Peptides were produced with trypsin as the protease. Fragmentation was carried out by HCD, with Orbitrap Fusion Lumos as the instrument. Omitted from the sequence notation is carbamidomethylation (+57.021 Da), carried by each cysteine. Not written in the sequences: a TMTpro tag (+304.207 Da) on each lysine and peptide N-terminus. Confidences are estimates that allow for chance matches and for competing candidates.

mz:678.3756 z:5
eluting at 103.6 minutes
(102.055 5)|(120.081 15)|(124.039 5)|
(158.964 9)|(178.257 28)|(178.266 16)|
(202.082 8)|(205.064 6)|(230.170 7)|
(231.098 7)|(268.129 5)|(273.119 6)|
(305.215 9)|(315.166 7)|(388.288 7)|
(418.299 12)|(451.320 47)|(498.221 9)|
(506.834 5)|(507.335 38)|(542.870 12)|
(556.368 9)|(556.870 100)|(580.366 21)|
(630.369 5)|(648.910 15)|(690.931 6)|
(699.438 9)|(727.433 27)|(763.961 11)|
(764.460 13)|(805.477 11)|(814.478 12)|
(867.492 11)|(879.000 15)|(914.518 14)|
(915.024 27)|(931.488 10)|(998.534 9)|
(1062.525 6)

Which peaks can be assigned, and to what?
y1 +K	451.320
y2 +E	580.366
y3 +F	727.433
y5 +GM[+15.9949]	931.488
y6 +M	1062.525
b1 +I	418.299
b3^2 +YK	507.335
b4^2 +V	556.870
b6^2 +PS	648.910
b7^2 +T	699.438
b8^2 +E	763.961
b9^2 +T	814.478
b10^2 +E	879.000
b11^2 +A	914.518
y5-CH4SO	867.492
y6-CH4SO	998.534
b7-NH3^2	690.931
b9-H2O^2	805.477
int SN	202.082
int GM[+15.9949]	205.064
int TE	231.098
int ASN	273.119
int SNL	315.166
imm E	102.055
imm F	120.081
tag ion	305.215
b8^2 iso1	764.460
b11^2 iso1	915.024

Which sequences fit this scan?
IYKVPSTETEALASNLMGM[+15.9949]FEK
Confidence in the match: probable, 95%

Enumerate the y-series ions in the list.
y1, y2, y3, y5 and y6.